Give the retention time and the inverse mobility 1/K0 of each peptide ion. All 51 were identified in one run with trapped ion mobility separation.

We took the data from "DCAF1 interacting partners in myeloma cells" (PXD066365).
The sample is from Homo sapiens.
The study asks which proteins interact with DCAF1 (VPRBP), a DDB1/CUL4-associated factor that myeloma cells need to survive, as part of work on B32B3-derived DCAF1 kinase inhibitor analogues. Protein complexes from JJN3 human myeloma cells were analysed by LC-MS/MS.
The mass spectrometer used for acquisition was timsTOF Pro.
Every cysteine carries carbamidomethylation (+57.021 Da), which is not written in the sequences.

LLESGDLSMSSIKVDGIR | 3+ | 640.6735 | 87.0 min | 0.902
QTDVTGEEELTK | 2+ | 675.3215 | 44.6 min | 0.912
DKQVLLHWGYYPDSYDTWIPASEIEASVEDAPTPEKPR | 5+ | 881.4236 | 105.4 min | 1.035
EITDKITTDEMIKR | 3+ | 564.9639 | 55.3 min | 0.821
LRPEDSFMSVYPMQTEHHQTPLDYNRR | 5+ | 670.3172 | 75.5 min | 0.921
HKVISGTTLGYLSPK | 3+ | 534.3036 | 53.0 min | 0.844
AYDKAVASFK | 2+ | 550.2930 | 40.1 min | 0.897
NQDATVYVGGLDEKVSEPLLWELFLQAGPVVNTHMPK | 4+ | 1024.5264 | 113.1 min | 1.190
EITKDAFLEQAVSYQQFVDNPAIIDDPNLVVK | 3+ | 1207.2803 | 108.4 min | 1.164
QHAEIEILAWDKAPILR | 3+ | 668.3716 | 91.5 min | 0.913
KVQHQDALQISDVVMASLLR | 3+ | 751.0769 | 98.8 min | 0.927
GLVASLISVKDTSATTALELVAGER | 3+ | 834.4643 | 106.9 min | 1.103
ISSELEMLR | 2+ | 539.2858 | 67.7 min | 0.835
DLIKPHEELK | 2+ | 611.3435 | 75.3 min | 0.930
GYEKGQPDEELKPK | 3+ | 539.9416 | 33.7 min | 0.827
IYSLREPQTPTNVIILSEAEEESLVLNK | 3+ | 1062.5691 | 104.4 min | 1.077
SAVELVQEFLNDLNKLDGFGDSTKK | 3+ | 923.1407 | 117.6 min | 1.109
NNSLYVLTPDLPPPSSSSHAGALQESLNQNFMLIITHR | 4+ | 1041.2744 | 107.1 min | 1.087
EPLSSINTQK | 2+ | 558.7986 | 40.1 min | 0.860
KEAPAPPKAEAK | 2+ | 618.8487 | 11.3 min | 0.900
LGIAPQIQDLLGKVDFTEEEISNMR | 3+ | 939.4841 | 112.8 min | 1.021
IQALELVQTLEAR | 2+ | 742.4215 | 98.2 min | 1.002
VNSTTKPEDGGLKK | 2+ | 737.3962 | 11.5 min | 0.972
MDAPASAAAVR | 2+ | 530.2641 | 42.0 min | 0.845
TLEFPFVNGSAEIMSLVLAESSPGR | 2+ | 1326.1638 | 118.7 min | 1.344
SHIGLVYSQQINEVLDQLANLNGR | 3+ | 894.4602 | 110.7 min | 0.961
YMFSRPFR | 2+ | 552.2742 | 56.5 min | 0.849
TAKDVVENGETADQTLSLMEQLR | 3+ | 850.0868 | 92.6 min | 0.933
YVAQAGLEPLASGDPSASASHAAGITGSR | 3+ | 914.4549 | 74.2 min | 1.003
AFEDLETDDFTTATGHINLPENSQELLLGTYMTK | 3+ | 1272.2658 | 107.5 min | 1.192
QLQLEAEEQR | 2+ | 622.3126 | 46.0 min | 0.896
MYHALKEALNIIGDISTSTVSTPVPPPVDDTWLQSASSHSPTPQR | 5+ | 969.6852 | 108.8 min | 1.093
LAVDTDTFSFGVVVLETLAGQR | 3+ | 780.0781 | 118.8 min | 1.023
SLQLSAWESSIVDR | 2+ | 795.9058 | 93.9 min | 1.048
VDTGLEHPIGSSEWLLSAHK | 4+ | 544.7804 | 80.1 min | 0.856
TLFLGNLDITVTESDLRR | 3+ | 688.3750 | 98.1 min | 0.939
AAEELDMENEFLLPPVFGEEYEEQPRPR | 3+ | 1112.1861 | 107.0 min | 1.056
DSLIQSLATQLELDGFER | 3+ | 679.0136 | 115.0 min | 0.908
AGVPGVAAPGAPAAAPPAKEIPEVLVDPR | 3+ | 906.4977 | 90.0 min | 1.015
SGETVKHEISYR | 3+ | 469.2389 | 32.7 min | 0.785
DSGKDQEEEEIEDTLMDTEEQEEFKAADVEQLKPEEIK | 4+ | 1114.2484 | 99.8 min | 1.200
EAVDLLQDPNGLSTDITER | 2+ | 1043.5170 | 92.0 min | 1.186
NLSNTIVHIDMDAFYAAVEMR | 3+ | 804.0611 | 111.5 min | 1.038
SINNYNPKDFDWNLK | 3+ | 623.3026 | 80.5 min | 0.878
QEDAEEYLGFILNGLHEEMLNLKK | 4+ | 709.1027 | 113.9 min | 0.917
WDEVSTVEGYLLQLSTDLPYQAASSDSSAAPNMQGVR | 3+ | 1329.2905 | 117.8 min | 1.188
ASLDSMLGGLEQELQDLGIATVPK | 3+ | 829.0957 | 118.8 min | 1.033
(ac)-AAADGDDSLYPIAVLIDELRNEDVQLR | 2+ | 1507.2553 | 118.8 min | 1.490
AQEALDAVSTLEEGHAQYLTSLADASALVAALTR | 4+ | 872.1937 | 116.3 min | 1.094
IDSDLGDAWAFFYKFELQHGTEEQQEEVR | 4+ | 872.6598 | 107.9 min | 0.989
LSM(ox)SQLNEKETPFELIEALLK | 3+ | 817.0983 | 113.2 min | 0.949